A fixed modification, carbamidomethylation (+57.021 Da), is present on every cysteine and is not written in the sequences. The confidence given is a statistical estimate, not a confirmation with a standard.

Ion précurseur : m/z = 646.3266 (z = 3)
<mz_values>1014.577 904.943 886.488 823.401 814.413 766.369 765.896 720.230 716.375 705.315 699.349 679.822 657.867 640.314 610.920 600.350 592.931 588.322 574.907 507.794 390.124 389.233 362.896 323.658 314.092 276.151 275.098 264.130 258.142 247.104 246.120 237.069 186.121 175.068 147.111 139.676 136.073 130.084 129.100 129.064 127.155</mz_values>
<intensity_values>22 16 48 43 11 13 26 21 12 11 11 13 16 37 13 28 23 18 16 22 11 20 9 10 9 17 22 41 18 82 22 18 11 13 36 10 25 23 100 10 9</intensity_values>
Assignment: QYDSEDGKKGIQAQLEK
Match probability: 0.99
Modifications: none; Elemental formula: C82H133N23O31; Theoretical neutral mass: 1935.9538 Da; Mass error: +2.2 ppm; Share of listed intensity explained: 70%; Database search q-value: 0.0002; Measured neutral mass: 1935.958 Da; Residues whose order the peaks leave open: S4-E5, G7-K8, G10-I11, A13-Q14
Fragment annotation:
mz,ion
129.100,y1-H2O
886.488,y8
823.401,y15^2+
264.130,a2
640.314,precursor-H2O^3+
147.111,y1
600.350,y11^2+
765.896,y14^2+
136.073,imm(Y)
130.084,y1-NH3
275.098,b2-NH3
507.794,y9^2+
1014.577,y9
720.230,b6-H2O
389.233,y3
258.142,y2-H2O
588.322,y5
276.151,y2
904.943,y16^2+
657.867,y12^2+
716.375,y6
814.413,y15-H2O^2+
390.124,b3-NH3
186.121,int(GK)
699.349,y6-NH3

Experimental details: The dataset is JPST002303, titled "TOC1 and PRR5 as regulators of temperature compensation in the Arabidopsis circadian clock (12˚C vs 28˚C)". Taxon: Arabidopsis thaliana. The protein sample was treated with trypsin for digestion. Fragment spectra were generated by HCD and measured on Orbitrap Exploris 480.